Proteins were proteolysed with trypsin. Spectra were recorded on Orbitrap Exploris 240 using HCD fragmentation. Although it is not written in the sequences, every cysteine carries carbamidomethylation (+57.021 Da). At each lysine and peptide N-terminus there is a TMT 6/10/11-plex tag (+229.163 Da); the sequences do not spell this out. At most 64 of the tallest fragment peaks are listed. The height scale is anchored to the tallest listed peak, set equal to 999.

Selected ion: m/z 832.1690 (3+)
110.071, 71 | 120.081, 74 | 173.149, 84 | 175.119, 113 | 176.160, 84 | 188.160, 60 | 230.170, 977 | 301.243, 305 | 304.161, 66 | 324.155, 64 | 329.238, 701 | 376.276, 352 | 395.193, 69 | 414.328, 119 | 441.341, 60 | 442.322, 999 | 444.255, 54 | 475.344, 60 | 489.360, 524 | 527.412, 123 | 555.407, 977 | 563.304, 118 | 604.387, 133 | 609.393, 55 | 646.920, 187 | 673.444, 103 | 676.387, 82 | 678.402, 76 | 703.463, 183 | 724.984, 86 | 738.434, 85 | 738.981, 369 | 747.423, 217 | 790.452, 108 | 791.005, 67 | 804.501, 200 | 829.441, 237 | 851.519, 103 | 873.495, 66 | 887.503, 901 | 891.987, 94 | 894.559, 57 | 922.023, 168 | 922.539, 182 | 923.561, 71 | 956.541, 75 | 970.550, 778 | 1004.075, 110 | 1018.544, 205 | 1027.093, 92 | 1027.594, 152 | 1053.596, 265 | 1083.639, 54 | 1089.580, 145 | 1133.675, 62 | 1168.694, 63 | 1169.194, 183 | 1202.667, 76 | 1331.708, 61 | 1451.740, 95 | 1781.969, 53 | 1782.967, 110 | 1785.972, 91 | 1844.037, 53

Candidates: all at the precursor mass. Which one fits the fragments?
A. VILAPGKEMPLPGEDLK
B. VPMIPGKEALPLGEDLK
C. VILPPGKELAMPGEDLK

Answer C: VILPPGKELAMPGEDLK. How many b and y ions does each candidate match? 13 for A, 6 for B and 22 for C.

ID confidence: almost certain
Peak assignments:
230.170,cleaved tag
301.243,a1
329.238,b1
376.276,y1
414.328,a2
442.322,b2
444.255,y6++
489.360,y2
527.412,a3
555.407,b3
604.387,y3
609.393,internal PPGK
646.920,b8++
703.463,b9++
738.434,internal PPGKE
738.981,b10++
790.452,y5
804.501,b11++
851.519,internal PPGKEL
873.495,y12++
887.503,y6
922.023,y13++
970.550,y14++
1018.544,y7
1027.093,y15++
1027.594,y15++ iso1
1083.639,y16++
1089.580,y8
1202.667,y9
1331.708,y10